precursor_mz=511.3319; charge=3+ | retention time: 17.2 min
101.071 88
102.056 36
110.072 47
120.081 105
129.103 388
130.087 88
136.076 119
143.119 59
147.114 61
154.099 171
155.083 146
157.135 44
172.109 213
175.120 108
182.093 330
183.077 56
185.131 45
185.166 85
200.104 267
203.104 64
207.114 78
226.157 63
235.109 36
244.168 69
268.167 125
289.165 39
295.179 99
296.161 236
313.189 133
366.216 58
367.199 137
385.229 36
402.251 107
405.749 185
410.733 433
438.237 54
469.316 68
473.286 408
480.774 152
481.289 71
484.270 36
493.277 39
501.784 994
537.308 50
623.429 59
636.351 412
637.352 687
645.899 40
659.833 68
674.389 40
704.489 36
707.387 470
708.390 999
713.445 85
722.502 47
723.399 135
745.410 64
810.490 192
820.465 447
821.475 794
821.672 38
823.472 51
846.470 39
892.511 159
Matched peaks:
147.114	y1 +K
244.168	y2 +P
469.316	y4 +PK
713.445	y6 +PF
810.490	y7 +P
405.749	y7++
645.899	y12++
623.429	b6
722.502	b7 +V
129.103	y1-H2O
130.087	y1-NH3
226.157	y2-H2O
704.489	b7-H2O
120.081	immonium F
Sequences that fit: {"KLGPVKVPPFPKPK": "90%"}
Molecular formula: C76H126N18O15
Calculated mass: 1530.9650 Da
Precursor error: +5.8 ppm
Explained intensity: 13%
Protein match: Molybdopterin oxidoreductase Fe4S4 domain protein (DEACI_0349, A0A8S0WQ91)
Protein's organism: Acididesulfobacillus acetoxydans
Precursor neutral mass: 1530.974 Da
Probable co-eluting peptide: QAIAYALNR/2 at m/z 510.29, with y1 175.120, b2 200.104, y2 289.165, b3 313.189, y3 402.251, y4 473.286, y5 636.351, y6 707.387

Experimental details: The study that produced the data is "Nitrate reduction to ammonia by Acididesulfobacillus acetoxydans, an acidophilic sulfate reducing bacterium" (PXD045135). The sample is from Acididesulfobacillus acetoxydans. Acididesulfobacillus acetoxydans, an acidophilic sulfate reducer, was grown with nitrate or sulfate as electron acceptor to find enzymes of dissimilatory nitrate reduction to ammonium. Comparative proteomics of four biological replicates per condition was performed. Recorded for this sample: strain: DSM 29876; material: cells; medium: anoxic basal medium with glycerol and yeast extract; time: mid-exponential phase; treatment: sulfate as electron acceptor (20 mM sulfate). Protein digestion was performed with trypsin. Instrument: Orbitrap Exploris 480, HCD.